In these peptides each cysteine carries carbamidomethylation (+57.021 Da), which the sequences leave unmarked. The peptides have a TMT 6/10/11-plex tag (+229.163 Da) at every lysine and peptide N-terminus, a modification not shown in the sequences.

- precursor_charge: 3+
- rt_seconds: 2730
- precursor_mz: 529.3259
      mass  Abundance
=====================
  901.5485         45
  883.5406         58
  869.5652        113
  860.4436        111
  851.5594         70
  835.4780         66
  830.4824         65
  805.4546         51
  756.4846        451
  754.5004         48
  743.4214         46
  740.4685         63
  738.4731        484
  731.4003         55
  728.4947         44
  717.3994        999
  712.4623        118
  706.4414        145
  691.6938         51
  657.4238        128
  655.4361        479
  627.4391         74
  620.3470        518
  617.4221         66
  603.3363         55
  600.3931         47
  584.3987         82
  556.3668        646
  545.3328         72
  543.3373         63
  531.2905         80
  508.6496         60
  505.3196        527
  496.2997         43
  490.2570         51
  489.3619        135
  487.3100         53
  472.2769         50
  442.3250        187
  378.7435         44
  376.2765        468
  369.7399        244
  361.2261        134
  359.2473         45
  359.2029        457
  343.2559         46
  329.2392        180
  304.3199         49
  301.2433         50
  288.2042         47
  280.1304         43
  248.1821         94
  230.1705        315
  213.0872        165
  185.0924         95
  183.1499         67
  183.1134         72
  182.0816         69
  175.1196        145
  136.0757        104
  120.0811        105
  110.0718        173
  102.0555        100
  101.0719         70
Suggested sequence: VINVTLPDEK
Confidence in the match: firm
Calculated mass: 1584.9493 Da; Precursor mass error: +4.2 ppm; Bond coverage: 9 of 9; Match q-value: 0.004; Protein match: ATP-dependent RNA helicase DDX1 (Ddx1, Q641Y8); Location: 587-596; Species: Rattus norvegicus; Termini: one end was not made by the enzyme; Residues the ladder does not order: none
Ion assignments: {"y4": 717.3994, "b3": 556.3668, "y2": 505.3196, "y3": 620.3470, "b5-H2O": 738.4731, "b4": 655.4361, "y1": 376.2765, "y4^2": 359.2029, "b5": 756.4846, "intact tag": 230.1705, "b2": 442.3250, "b1": 329.2392, "internal PD": 213.0872, "b6": 869.5652, "Imm-E": 102.0555, "internal PD-CO": 185.0924, "a4": 627.4391, "b6-H2O": 851.5594, "y5": 830.4824, "y2-H2O": 487.3100, "a1": 301.2433, "y1-NH3": 359.2473}

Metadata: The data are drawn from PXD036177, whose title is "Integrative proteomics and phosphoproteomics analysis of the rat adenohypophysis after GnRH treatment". Biological source: Rattus norvegicus. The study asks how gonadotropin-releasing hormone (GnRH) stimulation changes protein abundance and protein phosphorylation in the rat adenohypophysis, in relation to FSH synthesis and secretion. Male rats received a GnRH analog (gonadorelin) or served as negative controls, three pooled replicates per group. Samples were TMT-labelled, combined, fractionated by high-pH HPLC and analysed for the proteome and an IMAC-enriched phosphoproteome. Experimental condition: material: adenohypophysis; multiplexed conditions: negative control and GnRH (gonadorelin) treated. Protease: trypsin. Fragment spectra were generated by HCD and measured on Q Exactive HF.